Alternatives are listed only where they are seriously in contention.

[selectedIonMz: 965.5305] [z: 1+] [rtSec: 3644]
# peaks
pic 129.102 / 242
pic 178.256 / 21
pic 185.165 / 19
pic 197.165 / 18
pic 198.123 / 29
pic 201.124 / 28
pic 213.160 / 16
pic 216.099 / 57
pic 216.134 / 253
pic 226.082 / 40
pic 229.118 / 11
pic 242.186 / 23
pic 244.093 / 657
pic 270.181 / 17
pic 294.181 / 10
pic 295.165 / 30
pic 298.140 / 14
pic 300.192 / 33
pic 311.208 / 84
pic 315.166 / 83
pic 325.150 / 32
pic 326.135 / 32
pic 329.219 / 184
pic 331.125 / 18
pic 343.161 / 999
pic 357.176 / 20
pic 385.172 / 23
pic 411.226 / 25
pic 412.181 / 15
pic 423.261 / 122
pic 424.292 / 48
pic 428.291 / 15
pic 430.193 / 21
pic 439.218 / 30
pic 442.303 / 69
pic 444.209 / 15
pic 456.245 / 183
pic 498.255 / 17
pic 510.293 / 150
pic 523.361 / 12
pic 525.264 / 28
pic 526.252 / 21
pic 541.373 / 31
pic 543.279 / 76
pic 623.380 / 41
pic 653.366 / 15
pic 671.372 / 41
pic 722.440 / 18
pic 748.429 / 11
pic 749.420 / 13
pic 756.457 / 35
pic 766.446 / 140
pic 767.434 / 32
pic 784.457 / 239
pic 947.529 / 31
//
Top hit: NEVISKLY
Conf.: 99%
Could also be: none
Molecular formula: C44H72N10O14; Bonds covered: 6 of 7; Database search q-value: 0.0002; Protein: T-complex protein 1 subunit theta (CCT8, P50990); Position in protein: 461-468; Taxon: Homo sapiens; Measured neutral mass: 964.523 Da; Residues the ladder does not order: N1-E2
Annotation:
- 343.161: b3
- 244.093: b2
- 216.134: internal SK
- 784.457: b7
- 329.219: internal ISK
- 456.245: b4
- 510.293: y4
- 766.446: b7-H2O
- 423.261: y3
- 311.208: internal ISK-H2O
- 315.166: a3
- 543.279: b5
- 442.303: internal ISKL
- 216.099: a2
- 671.372: b6
- 623.380: y5
- 756.457: a7
- 300.192: internal VIS
- 767.434: b7-NH3
- 947.529: p-H2O
- 439.218: b4-NH3
- 295.165: y2
- 198.123: internal SK-H2O
- 201.124: internal IS
- 525.264: b5-H2O
- 242.186: internal KL
- 526.252: b5-NH3
- 185.165: internal VI-CO
- 722.440: y6
- 213.160: internal VI
- 653.366: b6-H2O
- 229.118: internal EV

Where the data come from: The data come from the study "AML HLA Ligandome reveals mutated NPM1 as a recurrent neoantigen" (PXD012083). The biological material was derived from Homo sapiens. Experimental condition: clinical group: acute myeloid leukemia; extract: HLA-bound peptides (immunoprecipitation). Measurement was carried out with no protease digestion. Fragmentation | HCD.